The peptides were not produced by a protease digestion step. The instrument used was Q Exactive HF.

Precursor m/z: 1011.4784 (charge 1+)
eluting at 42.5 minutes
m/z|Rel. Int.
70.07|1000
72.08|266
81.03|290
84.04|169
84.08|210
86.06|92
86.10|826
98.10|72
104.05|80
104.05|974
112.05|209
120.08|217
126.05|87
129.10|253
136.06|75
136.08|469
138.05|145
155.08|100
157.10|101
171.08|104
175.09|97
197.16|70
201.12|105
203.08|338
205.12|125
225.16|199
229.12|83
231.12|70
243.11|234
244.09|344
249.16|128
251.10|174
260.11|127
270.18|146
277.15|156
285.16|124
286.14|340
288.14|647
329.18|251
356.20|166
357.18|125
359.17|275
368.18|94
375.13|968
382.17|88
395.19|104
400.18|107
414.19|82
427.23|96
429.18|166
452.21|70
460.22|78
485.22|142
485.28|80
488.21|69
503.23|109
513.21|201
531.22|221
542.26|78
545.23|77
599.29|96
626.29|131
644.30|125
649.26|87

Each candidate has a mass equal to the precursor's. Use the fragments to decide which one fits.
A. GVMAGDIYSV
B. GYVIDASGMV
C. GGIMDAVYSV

A, peptide GVMAGDIYSV. b and y ions with a match: 7 for A, 0 for B and 5 for C.

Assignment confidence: very strong
Matched peaks: y2 = 205.12; y3 = 368.18; b2 = 157.10; b3 = 288.14; b4 = 359.17; b6 = 531.22; b7 = 644.30; b6-H2O = 513.21; a2 = 129.10; a6 = 503.23; AGD internal = 244.09; MAG internal = 260.11; GDI internal = 286.14; AGDI internal = 357.18; MAGD internal = 375.13; Imm-V = 72.08; Imm-L/I = 86.10; Imm-M = 104.05; Imm-Y = 136.08